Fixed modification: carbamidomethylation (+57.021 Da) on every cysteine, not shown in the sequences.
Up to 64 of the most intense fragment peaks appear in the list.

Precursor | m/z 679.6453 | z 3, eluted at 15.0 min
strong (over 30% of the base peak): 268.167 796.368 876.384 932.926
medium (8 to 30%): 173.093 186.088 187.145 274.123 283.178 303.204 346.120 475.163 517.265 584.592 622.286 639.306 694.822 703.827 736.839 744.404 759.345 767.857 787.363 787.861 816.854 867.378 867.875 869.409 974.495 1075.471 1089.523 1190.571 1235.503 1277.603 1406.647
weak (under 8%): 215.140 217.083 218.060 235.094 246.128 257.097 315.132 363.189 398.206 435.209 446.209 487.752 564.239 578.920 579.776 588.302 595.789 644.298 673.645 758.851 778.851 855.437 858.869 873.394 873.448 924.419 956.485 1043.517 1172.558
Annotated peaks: b2 at 173.093, int GQ at 186.088, int TL-28 at 187.145, int TL at 215.140, y2-18 at 217.083, int CG at 218.060, y2 at 235.094, int LC-28 at 246.128, b3-18 at 268.167, int LC at 274.123, int PGK at 283.178, int GQE at 315.132, int CGQ at 346.120, y3 at 363.189, int PGKD at 398.206, b4 at 446.209, int CGQE at 475.163, y9^2 at 487.752, y5 at 517.265, y16^3 at 584.592, y6 at 588.302, y11^2 at 595.789, y17^3 at 622.286, y12^2 at 639.306, p-18^3 at 673.645, y13-18^2 at 694.822, y13^2 at 703.827, y7 at 744.404, y14-18^2 at 758.851, y14-17^2 at 759.345, y14^2 at 767.857, y15-18^2 at 787.363, y15-17^2 at 787.861, y15^2 at 796.368, y8-18 at 855.437, y16-18^2 at 867.378, y16-17^2 at 867.875, y8 at 873.448, y16^2 at 876.384, y17-17^2 at 924.419, y17^2 at 932.926, y9-18 at 956.485, y9 at 974.495, y10 at 1089.523, y11-18 at 1172.558, y11 at 1190.571, y12 at 1277.603, y13 at 1406.647
Proposed sequence: ATLCGQESTDTERAPGKDT
Reliability: very strong
Mods: only the fixed ones
Formula: C80H133N25O35S
Error: +1.2 ppm
Bond coverage: 15 of 18
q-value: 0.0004
From protein: Mannan-binding lectin serine protease 2 (MASP2, O00187)
Position in protein: 87-105
Organism: Homo sapiens
Cleavage: one end was not made by the enzyme
Stretches of unproven order: A1-T2, P15-G16, D18-T19

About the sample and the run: Sampled organism(s): Homo sapiens. The sample: method: Orbitrap Fusion Lumos, chymotrypsin digest, EThcD. Proteolysis: chymotrypsin. Fragmentation: HCD.